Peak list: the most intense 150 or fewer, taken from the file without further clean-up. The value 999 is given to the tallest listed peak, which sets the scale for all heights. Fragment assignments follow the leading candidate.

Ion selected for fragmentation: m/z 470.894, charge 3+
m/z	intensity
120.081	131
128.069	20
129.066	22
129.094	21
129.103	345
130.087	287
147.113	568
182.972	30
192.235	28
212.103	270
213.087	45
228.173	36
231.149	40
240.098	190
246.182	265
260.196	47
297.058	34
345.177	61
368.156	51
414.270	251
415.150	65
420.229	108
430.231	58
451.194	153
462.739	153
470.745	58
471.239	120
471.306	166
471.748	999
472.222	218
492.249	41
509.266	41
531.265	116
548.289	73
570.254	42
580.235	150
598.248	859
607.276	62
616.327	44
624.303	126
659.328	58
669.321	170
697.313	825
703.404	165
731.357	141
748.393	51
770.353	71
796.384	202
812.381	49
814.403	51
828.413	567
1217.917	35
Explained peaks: 147.113 -> y(1); 129.103 -> y(1)-H2O; 130.087 -> y(1)-NH3; 120.081 -> F immonium; 531.265 -> y(4)-NH3; 420.229 -> y(3); 548.289 -> y(4); 607.276 -> b(5); 345.177 -> b(3); 659.328 -> y(5)-NH3; 260.196 -> y(2); 492.249 -> b(4)
Candidate sequences: {"KSEFDQQQC[Carbamidomethyl]LK": 0.99}
Modified residues: carbamidomethylation on C9
Molecular formula: C59H95N17O21S
Matched intensity: 22%
Bond coverage: 7 of 10
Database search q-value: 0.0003
Protein's organism: Trichoplusia ni
Precursor neutral mass: 1409.660 Da

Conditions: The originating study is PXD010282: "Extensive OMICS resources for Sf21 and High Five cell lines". Species in the dataset: Spodoptera frugiperda and Trichoplusia ni. Sample conditions: strain: High Five; material: cells; extract: tryptic peptides, high pH reversed-phase prefractionated; method: MaxQuant Andromeda peak list, HCD FTMS. Peptides were produced with trypsin as the protease. These are deconvoluted peaks, so an ion of higher charge, the precursor included, can appear at its 1+ m/z.